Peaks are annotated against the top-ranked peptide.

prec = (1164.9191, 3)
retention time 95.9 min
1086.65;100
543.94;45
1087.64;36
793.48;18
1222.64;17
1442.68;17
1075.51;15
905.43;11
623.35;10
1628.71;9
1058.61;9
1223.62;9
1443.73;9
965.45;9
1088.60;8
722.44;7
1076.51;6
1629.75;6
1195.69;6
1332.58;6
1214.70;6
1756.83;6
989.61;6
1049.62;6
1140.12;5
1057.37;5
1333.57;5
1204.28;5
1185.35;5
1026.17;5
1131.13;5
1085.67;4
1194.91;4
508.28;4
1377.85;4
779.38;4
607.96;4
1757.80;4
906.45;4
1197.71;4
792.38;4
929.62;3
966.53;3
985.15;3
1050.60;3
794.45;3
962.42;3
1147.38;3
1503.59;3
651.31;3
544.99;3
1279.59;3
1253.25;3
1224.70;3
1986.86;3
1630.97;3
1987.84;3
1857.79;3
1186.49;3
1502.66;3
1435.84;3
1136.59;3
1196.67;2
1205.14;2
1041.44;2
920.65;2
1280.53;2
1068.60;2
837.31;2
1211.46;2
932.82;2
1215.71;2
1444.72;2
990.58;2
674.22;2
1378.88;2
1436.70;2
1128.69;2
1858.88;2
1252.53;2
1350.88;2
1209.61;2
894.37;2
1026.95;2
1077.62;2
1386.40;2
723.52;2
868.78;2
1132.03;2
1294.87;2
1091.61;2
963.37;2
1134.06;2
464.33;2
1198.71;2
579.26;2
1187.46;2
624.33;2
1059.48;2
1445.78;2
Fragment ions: {"y2 +GK(+304.21)": 508.28, "y3 +D": 623.35, "y4 +V": 722.44, "y5 +A": 793.48, "y7 +PV": 989.61, "y8 +P": 1086.65, "y8++": 543.94, "y9 +Q": 1214.70, "y9++": 607.96, "y10 +Y": 1377.85, "y15++": 1026.17, "y18++ +FGY": 1209.61, "b4": 792.38, "b5 +L": 905.43, "b6 +G": 962.42, "b7 +L": 1075.51, "b8 +F": 1222.64, "b9 +G": 1279.59, "b10 +Y": 1442.68, "b11 +W": 1628.71, "b12 +Q": 1756.83, "b13 +T": 1857.79, "b13++": 929.62, "b14 +E": 1986.86, "b15++ +E": 1058.61, "b16++ +Y": 1140.12, "b18++ +QP": 1252.53, "b22++": 1435.84, "y8-H2O": 1068.60, "y9-NH3": 1197.71, "y3 M+1": 624.33, "y4 M+1": 723.52, "y5 M+1": 794.45, "b5 M+1": 906.45, "b6 M+1": 963.37, "y7 M+1": 990.58, "b7 M+1": 1076.51, "y8 M+1": 1087.64, "y9-NH3 M+1": 1198.71, "y9 M+1": 1215.71, "b8 M+1": 1223.62, "b9 M+1": 1280.53, "y10 M+1": 1378.88, "b10 M+1": 1443.73, "b11 M+1": 1629.75, "b12 M+1": 1757.80, "b13 M+1": 1858.88, "b14 M+1": 1987.84}
Suggested sequence: (+304.21)-EENDLGLFGYWQTEEYQPPVAVDGK(+304.21), probability 99%
Molecular formula: C147[13C]14H236N32[15N]4O50 | Explained intensity: 72% | Backbone bonds with an ion: 19 of 24 | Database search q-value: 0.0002 | Measured neutral mass: 3491.735 Da

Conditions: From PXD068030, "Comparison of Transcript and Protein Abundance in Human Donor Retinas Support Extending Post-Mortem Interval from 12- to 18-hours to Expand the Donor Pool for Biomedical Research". Organism(s): Homo sapiens. Experimental condition: material: retina (macular punch inferior to fovea); mixed in multiplex: post-mortem interval 12 h and 18 h, 7 donors; fraction: high pH fraction 24% acetonitrile. The digesting enzyme was trypsin. The fragmentation method was CID, and the measurements were made on Orbitrap Eclipse. Fragment m/z values are accurate only to about 0.5.